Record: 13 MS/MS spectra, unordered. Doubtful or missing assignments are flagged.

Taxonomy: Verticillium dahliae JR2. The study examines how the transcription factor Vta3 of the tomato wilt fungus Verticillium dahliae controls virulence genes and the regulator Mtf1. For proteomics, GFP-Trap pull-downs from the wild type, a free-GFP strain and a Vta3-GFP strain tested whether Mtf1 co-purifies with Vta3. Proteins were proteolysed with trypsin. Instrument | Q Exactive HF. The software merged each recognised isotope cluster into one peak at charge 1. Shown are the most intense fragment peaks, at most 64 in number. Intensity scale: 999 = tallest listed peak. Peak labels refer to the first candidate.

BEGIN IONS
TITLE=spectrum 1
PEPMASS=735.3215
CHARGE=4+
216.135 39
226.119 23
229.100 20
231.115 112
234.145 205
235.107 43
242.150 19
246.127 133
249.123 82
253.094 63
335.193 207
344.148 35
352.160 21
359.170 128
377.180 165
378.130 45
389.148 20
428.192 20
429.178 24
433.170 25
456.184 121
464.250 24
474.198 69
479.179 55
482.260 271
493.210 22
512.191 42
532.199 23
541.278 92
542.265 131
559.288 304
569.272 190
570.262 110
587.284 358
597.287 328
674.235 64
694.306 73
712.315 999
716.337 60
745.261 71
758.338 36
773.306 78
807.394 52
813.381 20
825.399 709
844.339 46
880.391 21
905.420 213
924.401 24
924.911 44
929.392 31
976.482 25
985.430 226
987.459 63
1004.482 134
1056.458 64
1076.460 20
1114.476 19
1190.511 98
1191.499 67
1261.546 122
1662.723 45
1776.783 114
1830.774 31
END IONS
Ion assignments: -
Peptide call: unidentified

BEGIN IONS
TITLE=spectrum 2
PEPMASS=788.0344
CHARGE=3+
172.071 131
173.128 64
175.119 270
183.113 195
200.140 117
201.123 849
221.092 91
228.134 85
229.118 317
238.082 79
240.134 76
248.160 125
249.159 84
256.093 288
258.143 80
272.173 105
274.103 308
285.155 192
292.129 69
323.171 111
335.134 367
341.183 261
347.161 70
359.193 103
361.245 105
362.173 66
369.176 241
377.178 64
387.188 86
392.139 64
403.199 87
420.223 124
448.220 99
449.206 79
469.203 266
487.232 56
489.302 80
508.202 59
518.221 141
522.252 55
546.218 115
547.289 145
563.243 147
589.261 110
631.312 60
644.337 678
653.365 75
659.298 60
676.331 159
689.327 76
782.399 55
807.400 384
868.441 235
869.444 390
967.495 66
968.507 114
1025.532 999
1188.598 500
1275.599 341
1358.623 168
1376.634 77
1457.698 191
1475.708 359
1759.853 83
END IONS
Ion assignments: -
Peptide call: not identified

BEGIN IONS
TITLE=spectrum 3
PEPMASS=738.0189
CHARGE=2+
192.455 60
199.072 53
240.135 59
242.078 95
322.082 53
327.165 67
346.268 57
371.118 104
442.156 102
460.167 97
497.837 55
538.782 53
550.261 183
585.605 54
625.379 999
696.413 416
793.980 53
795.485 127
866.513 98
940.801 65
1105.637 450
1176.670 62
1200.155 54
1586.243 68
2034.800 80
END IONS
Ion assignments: -
Peptide call: unknown

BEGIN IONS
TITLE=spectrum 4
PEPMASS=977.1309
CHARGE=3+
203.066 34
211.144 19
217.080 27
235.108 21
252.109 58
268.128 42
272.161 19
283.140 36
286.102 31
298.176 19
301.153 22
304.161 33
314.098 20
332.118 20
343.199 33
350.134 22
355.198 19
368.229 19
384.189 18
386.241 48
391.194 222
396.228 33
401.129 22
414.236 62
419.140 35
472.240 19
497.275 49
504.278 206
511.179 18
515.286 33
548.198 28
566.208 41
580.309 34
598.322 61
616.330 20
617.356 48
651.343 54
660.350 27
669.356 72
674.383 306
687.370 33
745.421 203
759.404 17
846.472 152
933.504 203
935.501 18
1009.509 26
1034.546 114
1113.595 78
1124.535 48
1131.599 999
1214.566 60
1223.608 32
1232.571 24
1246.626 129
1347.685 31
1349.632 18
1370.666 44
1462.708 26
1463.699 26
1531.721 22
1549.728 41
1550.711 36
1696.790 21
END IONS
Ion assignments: -
Peptide call: unidentified

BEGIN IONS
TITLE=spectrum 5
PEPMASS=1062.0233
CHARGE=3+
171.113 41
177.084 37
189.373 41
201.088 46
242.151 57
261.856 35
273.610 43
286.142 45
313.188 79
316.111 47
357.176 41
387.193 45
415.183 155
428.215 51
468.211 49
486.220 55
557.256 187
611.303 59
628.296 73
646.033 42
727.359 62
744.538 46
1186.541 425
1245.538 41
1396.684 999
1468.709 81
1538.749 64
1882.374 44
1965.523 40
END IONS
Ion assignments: -
Peptide call: unassigned

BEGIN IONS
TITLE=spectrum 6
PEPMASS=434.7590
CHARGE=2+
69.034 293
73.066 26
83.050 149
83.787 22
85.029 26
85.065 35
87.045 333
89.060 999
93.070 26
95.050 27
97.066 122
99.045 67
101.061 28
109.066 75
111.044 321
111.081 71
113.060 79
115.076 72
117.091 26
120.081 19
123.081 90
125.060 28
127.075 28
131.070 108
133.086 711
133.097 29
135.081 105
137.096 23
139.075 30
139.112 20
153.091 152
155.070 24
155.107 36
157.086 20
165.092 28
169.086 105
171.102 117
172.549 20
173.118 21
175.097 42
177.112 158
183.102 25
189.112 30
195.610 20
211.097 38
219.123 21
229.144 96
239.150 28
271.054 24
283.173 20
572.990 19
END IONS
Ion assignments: -
Peptide call: none found

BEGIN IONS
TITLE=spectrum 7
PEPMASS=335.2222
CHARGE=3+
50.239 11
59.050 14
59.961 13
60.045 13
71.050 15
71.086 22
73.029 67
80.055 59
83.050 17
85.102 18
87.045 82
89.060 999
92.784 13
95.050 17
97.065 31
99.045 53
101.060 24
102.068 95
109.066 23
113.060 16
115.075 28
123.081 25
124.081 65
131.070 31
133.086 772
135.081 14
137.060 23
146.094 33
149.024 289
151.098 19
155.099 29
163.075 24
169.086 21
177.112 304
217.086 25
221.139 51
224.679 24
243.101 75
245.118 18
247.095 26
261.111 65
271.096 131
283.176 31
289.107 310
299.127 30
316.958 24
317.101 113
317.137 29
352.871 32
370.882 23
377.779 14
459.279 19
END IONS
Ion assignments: -
Peptide call: no reliable match

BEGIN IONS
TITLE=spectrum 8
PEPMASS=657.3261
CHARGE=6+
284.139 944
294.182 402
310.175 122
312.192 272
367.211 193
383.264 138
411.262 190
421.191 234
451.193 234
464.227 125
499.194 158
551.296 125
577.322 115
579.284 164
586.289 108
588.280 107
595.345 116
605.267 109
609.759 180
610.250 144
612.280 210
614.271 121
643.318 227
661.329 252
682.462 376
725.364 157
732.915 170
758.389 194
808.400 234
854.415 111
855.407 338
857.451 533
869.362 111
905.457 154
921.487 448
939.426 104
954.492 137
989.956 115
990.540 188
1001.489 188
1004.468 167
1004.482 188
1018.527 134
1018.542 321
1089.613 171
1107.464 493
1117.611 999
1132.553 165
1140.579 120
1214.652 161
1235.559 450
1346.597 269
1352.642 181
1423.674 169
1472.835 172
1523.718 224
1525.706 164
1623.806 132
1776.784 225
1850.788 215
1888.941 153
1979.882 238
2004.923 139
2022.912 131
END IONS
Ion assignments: -
Peptide call: none found

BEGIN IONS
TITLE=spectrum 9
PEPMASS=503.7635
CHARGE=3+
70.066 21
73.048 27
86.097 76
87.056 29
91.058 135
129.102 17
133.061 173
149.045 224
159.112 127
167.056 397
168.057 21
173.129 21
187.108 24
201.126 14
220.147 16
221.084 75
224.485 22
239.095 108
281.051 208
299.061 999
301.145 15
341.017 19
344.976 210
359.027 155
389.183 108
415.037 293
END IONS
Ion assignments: -
Peptide call: no confident match

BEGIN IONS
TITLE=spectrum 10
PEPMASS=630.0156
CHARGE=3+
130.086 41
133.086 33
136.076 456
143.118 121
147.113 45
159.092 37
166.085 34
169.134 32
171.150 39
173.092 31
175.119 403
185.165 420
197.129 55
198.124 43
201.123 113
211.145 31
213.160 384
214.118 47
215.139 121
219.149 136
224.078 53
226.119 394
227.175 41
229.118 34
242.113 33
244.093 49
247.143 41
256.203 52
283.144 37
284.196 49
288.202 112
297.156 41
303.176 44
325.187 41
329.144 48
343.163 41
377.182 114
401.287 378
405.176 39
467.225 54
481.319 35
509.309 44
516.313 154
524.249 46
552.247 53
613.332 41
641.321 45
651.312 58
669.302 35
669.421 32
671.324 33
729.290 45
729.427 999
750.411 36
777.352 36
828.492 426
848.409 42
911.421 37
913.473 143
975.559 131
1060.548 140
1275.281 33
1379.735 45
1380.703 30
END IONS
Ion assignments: -
Peptide call: unidentified

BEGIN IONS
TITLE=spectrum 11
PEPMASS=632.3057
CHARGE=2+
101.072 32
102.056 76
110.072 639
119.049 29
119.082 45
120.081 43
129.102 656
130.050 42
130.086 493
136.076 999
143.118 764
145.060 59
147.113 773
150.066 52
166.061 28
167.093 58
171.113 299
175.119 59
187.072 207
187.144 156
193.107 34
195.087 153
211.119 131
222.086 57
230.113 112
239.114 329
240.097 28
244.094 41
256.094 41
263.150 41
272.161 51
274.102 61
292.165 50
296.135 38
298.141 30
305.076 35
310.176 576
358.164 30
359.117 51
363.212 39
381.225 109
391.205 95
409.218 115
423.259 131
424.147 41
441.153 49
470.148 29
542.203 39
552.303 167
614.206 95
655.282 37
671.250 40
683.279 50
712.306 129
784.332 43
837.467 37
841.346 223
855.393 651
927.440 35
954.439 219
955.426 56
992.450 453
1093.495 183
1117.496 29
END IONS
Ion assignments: -
Peptide call: unassigned

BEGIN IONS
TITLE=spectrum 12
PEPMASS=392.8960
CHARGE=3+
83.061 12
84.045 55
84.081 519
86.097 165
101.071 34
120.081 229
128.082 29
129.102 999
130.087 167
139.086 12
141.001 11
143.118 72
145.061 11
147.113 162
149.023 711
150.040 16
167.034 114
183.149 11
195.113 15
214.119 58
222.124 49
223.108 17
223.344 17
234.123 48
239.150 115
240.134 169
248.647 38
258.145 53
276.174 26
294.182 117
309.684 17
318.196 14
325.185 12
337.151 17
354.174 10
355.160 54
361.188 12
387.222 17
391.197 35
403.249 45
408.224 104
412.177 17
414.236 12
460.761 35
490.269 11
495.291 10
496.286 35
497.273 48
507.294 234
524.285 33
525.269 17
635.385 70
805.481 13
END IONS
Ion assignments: -
Peptide call: unknown

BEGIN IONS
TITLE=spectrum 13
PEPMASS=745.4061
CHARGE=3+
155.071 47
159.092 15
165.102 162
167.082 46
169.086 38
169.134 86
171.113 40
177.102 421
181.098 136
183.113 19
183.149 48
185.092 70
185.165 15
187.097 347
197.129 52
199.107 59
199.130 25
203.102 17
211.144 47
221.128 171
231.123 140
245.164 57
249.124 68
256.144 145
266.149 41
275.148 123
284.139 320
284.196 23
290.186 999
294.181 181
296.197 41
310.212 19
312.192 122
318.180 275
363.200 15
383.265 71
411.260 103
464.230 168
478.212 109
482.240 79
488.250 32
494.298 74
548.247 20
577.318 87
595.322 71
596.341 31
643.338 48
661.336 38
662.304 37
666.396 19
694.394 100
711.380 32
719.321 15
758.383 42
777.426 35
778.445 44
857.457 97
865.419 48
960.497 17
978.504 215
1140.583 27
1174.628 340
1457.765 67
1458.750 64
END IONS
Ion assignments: -
Peptide call: no peptide assigned